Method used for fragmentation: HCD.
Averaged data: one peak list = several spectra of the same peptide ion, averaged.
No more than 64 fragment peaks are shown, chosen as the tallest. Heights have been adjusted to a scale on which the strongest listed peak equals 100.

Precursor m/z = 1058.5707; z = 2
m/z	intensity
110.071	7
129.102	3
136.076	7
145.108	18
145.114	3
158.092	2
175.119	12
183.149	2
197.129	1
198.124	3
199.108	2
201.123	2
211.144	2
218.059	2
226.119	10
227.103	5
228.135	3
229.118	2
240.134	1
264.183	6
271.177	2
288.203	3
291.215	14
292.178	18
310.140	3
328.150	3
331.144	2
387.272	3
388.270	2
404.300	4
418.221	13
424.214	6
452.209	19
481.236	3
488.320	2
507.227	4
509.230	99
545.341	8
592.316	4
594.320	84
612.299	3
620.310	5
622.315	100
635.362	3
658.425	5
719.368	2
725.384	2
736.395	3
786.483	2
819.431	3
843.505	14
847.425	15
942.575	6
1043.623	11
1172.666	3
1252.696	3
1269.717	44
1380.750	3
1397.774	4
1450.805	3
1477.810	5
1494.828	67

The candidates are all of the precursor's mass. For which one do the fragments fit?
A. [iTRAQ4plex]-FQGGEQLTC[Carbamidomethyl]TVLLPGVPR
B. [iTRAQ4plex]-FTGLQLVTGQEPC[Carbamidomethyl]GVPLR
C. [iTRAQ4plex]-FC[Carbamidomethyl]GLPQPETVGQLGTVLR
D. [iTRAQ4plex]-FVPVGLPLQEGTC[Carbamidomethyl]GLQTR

Answer: C

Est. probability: 0.99
Matched peaks: {"y1": 175.119, "y2": 288.203, "y3": 387.272, "y4": 488.320, "y5": 545.341, "y6": 658.425, "y7": 786.483, "y8": 843.505, "y9": 942.575, "y10": 1043.623, "y11": 1172.666, "y12": 1269.717, "y12^2": 635.362, "y13": 1397.774, "y14": 1494.828, "b1": 292.178, "b2": 452.209, "b3": 509.230, "b4": 622.315, "b5": 719.368, "b6": 847.425, "y1-NH3": 158.092, "y2-NH3": 271.177, "y12-NH3": 1252.696, "y13-NH3": 1380.750, "y14-NH3": 1477.810, "a1": 264.183, "a2": 424.214, "a3": 481.236, "a4": 594.320, "a6": 819.431, "internal-LP-CO": 183.149, "internal-PQ-CO": 198.124, "internal-PE-CO": 199.108, "internal-TV": 201.123, "internal-LP": 211.144, "internal-C[Carbamidomethyl]G": 218.059, "internal-PQ": 226.119, "internal-PE": 227.103, "internal-PET-H2O": 310.140, "internal-PET": 328.150, "internal-C[Carbamidomethyl]GL": 331.144, "internal-PETVGQ": 612.299, "intact tag": 145.108}